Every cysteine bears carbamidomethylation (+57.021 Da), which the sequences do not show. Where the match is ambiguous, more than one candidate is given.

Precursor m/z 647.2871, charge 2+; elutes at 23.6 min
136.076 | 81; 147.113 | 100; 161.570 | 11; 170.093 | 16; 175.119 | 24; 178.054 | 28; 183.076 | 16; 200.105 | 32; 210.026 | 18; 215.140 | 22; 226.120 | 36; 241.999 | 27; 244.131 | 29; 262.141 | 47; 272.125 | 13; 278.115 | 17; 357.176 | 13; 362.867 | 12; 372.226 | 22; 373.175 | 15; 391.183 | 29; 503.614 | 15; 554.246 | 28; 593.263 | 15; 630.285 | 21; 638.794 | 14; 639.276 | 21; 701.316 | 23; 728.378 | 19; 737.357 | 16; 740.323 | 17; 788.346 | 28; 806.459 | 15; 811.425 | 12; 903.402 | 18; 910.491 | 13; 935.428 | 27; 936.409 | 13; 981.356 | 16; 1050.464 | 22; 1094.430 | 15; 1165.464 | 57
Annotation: [(147.113, "y1 +K"), (262.141, "y2 +D"), (391.183, "y3 +E"), (554.246, "y4 +Y"), (701.316, "y5 +F"), (788.346, "y6 +S"), (935.428, "y7 +F"), (1165.464, "y9 +DD"), (244.131, "b2 +KD"), (593.263, "b5 +DFS"), (740.323, "b6 +F"), (903.402, "b7 +Y"), (373.175, "y3-H2O"), (226.120, "b2-H2O"), (136.076, "imm(Y)")]
What it could be:
#1 KDDFSFYEDK (very high, 99%)
Mods: none
Formula: C59H80N12O21
Explained intensity: 53%
Bonds covered: 9 of 9
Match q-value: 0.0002

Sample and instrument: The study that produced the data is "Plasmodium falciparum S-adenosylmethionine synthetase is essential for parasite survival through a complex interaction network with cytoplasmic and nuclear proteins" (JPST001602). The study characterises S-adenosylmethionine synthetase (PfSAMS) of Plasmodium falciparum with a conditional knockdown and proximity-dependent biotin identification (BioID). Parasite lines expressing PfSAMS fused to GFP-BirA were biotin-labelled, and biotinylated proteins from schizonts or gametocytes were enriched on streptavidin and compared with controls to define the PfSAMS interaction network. Recorded for this sample: organism: Plasmodium falciparum; strain: NF54; extract: streptavidin pull-down of biotinylated proteins; method: nanoLC-MS/MS Orbitrap Exploris 480 DDA positive mode. The digestion used trypsin. Fragmented using HCD.